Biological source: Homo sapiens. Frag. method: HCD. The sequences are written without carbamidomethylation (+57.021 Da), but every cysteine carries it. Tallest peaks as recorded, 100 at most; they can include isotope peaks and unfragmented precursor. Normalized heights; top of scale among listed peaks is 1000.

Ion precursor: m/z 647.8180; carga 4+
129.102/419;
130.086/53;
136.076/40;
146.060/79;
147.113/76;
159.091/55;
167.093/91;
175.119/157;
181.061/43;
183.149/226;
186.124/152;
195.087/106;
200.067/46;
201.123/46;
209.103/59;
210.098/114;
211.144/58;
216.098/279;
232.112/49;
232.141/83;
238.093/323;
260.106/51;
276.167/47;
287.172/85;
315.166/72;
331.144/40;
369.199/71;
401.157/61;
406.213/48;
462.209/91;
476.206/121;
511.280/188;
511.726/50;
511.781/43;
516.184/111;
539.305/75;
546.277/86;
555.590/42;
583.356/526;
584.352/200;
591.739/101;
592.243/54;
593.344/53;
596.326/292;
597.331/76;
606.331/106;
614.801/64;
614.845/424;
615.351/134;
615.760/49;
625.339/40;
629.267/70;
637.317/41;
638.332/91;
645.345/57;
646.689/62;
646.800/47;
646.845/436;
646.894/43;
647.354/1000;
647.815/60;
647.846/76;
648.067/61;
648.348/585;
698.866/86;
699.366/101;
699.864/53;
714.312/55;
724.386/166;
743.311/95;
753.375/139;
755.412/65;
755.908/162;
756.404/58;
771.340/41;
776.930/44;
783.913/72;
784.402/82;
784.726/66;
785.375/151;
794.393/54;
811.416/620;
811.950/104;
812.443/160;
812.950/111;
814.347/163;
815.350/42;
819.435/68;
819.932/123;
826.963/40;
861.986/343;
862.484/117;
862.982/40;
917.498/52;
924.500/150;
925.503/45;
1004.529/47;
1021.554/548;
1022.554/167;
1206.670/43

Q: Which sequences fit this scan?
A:
1. (+43.01)-GHYDINAHACVTGKPISQGGIHGR (0.99)

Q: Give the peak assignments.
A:
y1 175.119
y2 232.141
y3 369.199
y5 539.305
y6 596.326
y7 724.386
y8 811.416
y8^2+ 406.213
y9 924.500
y10 1021.554
y10^2+ 511.280
y12 1206.670
y15^2+ 783.913
y16^2+ 819.435
b2 238.093
b3 401.157
b4 516.184
b5 629.267
b6 743.311
b7 814.347
b8^2+ 476.206
b9^2+ 511.726
b10^2+ 591.739
b15^3+ 555.590
y8-NH3 794.393
y10-NH3 1004.529
a2 210.098
parent^4+ 647.815
HG-CO internal 167.093
PI-CO internal 183.149
GK internal 186.124
HG internal 195.087
VT internal 201.123
AH internal 209.103
PI internal 211.144
SQ internal 216.098
CV-CO internal 232.112
CV internal 260.106
TGK internal 287.172
ACV internal 331.144
immonium Y 136.076
y10^2+ M+1 511.781
b10^2+ M+1 592.243
y6 M+1 597.331
parent^4+ M+1 648.067
b7 M+1 815.350
y16^2+ M+1 819.932
y9 M+1 925.503
y10 M+1 1022.554

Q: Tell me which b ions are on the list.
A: b2, b3, b4, b5, b6, b7, b8, b9, b10 and b15.

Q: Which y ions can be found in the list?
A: y1, y2, y3, y5, y6, y7, y8, y9, y10, y12, y15 and y16.